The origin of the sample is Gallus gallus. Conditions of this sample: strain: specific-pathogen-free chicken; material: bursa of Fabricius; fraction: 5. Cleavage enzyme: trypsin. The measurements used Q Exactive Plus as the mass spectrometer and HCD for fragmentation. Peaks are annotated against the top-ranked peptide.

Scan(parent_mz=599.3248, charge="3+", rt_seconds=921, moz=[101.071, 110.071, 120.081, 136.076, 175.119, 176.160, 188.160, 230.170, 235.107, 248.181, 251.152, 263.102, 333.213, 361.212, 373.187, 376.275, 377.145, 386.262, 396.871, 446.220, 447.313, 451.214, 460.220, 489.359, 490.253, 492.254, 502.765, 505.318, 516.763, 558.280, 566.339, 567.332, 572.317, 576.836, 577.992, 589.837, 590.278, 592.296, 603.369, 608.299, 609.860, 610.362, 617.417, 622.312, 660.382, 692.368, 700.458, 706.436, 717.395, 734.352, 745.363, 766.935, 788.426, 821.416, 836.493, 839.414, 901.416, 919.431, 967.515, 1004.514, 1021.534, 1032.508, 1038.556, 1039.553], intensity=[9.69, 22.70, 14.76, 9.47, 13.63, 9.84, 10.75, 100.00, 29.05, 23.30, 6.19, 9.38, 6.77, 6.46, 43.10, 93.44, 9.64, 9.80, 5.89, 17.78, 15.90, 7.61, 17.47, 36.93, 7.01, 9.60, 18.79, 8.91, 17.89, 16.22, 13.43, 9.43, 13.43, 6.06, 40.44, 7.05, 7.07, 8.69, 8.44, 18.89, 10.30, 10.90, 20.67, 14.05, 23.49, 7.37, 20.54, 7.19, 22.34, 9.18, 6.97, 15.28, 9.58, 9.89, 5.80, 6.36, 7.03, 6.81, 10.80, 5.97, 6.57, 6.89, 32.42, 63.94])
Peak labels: {"376.275": "y1 +K(tmt)", "489.359": "y2 +L", "617.417": "y3 +Q", "251.152": "b2(2+) +(tmt)-RD", "745.363": "b4 +ED", "373.187": "b4(2+)", "919.431": "b6 +SS", "460.220": "b6(2+)", "1032.508": "b7 +L", "516.763": "b7(2+)", "590.278": "b8(2+) +M(ox)", "700.458": "y4-CH4SO", "901.416": "b6-H2O", "451.214": "b6-H2O(2+)", "1004.514": "a7", "577.992": "prec-CH4SO(3+)", "101.071": "imm. Q", "230.170": "whole tag"}
Peptide: (tmt)-RDEDSSLM(ox)QLK(tmt)
Probability: 99%
Calculated monoisotopic mass: 1794.9551 Da
Precursor error: -1.4 ppm
Explained intensity: 42%
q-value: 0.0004
Neutral mass: 1794.953 Da
Stretches of unproven order: R1-D2, E3-D4